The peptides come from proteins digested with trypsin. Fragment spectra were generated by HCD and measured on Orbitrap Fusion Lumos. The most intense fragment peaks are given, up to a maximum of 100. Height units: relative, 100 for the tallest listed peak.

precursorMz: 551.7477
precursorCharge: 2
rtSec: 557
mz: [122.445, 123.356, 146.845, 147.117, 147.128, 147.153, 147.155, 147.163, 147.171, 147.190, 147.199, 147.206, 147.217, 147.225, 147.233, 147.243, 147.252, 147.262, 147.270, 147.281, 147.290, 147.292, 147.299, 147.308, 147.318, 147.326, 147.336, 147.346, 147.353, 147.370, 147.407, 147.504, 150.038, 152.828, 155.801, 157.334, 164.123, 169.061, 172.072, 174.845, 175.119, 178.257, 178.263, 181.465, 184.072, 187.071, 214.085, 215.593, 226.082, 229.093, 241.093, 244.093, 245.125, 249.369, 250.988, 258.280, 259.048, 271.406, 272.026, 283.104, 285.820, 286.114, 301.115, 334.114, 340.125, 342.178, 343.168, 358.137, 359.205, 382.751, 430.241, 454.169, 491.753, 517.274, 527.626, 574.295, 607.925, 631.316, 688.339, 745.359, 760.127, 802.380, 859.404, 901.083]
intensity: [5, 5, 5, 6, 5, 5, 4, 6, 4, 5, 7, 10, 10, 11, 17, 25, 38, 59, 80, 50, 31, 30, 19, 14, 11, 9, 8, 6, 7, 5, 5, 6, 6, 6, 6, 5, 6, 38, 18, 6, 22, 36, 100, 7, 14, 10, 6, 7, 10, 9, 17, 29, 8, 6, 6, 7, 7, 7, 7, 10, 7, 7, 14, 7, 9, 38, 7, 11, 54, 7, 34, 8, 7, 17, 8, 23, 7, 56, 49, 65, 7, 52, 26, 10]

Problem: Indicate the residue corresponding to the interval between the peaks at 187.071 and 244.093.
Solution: gap=57.022; residue=glycine (G); residue mass=57.021

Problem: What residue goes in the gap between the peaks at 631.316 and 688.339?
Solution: Gap: 57.023 | Match: glycine (G) | Residue mass: 57.021

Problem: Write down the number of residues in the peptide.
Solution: 14 amino acid residues.

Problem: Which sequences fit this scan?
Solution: [+42.0106]-SGGGGGGGGSAPSR (firm)

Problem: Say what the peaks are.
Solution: 169.061 [b2-H2O], 172.072 [internal-GGG], 175.119 [y1], 187.071 [b2], 226.082 [b3-H2O], 229.093 [internal-GGGG], 244.093 [b3], 245.125 [y2-NH3], 283.104 [b4-H2O], 301.115 [b4], 340.125 [b5-H2O], 342.178 [y3-NH3], 358.137 [b5], 359.205 [y3], 430.241 [y4], 454.169 [b7-H2O], 517.274 [y5], 574.295 [y6], 631.316 [y7], 688.339 [y8], 745.359 [y9], 802.380 [y10], 859.404 [y11]

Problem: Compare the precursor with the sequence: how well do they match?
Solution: Expected m/z 551.7472; deviation +0.8 ppm.

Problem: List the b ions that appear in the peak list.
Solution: b2, b3, b4 and b5.

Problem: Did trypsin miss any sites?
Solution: None present.